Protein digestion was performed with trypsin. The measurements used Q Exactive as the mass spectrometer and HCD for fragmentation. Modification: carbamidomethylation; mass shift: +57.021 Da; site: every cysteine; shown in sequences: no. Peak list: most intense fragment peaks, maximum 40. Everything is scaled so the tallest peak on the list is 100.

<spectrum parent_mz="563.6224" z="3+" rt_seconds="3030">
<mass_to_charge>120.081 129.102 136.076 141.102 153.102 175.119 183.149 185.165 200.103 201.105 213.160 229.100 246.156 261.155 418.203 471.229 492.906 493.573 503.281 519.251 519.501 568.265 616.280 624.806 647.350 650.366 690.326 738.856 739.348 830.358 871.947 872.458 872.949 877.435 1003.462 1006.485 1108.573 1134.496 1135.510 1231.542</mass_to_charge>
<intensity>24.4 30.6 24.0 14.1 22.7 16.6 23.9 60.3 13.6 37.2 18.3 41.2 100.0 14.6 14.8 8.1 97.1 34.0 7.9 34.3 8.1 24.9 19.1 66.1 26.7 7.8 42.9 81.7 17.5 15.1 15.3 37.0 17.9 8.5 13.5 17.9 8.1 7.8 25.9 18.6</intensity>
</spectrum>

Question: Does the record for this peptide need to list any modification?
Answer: No reportable modification.

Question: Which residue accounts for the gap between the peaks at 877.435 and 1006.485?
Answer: The difference is 129.050, which corresponds to glutamate (E), residue mass 129.043.

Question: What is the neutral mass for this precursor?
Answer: 1687.845 Da [(m/z − 1.00728) × 3].

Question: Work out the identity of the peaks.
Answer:
m/z 175.119: y1
m/z 185.165: a2
m/z 201.105: internal PM-CO
m/z 213.160: b2
m/z 229.100: internal PM
m/z 246.156: y2
m/z 418.203: y4
m/z 471.229: internal PMIE
m/z 492.906: y13+++
m/z 519.251: y5
m/z 568.265: y10++
m/z 624.806: y11++
m/z 647.350: y6
m/z 690.326: y12++
m/z 738.856: y13++
m/z 877.435: y8
m/z 1006.485: y9
m/z 1135.510: y10

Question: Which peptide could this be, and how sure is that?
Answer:
  VLPMIEETEKTGDAR, probability 99%